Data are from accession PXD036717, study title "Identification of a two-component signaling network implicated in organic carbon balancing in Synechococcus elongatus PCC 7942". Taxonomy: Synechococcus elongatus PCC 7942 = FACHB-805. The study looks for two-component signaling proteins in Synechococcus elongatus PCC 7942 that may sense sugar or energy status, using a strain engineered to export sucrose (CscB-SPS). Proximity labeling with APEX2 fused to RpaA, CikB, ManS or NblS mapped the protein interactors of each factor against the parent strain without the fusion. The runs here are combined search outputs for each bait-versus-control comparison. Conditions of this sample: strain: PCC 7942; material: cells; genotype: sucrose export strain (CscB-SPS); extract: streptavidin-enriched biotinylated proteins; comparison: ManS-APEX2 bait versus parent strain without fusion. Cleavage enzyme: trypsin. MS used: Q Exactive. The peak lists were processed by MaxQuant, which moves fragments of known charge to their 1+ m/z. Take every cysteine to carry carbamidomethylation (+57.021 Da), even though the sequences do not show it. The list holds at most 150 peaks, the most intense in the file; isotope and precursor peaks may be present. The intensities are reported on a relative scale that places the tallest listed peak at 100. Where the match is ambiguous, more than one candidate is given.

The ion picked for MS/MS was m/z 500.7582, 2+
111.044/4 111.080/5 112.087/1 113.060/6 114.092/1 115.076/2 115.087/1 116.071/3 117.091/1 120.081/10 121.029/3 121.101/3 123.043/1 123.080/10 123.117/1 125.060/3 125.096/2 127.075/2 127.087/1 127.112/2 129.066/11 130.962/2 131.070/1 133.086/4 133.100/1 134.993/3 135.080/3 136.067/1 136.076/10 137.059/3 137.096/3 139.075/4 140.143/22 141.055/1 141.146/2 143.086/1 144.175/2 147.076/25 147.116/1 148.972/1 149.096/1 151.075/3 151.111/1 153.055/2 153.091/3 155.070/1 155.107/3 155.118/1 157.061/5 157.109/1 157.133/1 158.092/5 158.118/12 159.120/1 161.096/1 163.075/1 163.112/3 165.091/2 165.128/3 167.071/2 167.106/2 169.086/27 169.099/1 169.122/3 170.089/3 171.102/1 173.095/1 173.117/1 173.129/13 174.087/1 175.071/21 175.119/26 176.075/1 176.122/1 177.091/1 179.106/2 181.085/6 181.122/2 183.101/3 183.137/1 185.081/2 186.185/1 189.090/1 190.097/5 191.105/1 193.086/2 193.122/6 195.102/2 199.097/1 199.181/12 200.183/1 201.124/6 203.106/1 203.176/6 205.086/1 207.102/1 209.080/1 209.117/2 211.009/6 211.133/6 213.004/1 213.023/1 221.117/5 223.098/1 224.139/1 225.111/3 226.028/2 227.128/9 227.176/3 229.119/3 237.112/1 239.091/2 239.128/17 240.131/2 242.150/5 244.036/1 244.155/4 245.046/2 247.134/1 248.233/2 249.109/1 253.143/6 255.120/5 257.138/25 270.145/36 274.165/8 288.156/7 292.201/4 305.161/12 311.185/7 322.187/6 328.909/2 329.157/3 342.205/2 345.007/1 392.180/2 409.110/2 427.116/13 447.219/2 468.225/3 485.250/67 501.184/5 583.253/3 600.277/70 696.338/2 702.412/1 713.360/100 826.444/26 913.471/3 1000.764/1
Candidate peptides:
1) SSILDYFR (0.99)
Share of listed intensity explained: 55%
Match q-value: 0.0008
Neutral mass: 999.502 Da
Ions assigned: 112.087 -> imm. R-NH3; 120.081 -> imm. F; 136.076 -> imm. Y; 147.076 -> a2; 157.061 -> b2-H2O; 157.109 -> y1-H2O; 158.092 -> y1-NH3; 173.129 -> int. SI-CO; 175.071 -> b2; 175.119 -> y1; 176.075 -> b2 isotope; 176.122 -> y1 isotope; 199.181 -> int. IL-CO; 200.183 -> int. IL-CO isotope; 201.124 -> int. SI; 227.176 -> int. IL; 229.119 -> int. LD; 270.145 -> b3-H2O; 288.156 -> b3; 305.161 -> y2-NH3; 322.187 -> y2; 342.205 -> int. ILD; 392.180 -> int. LDY; 468.225 -> y3-NH3; 485.250 -> y3; 583.253 -> y4-NH3; 600.277 -> y4; 696.338 -> y5-NH3; 713.360 -> y5; 826.444 -> y6; 913.471 -> y7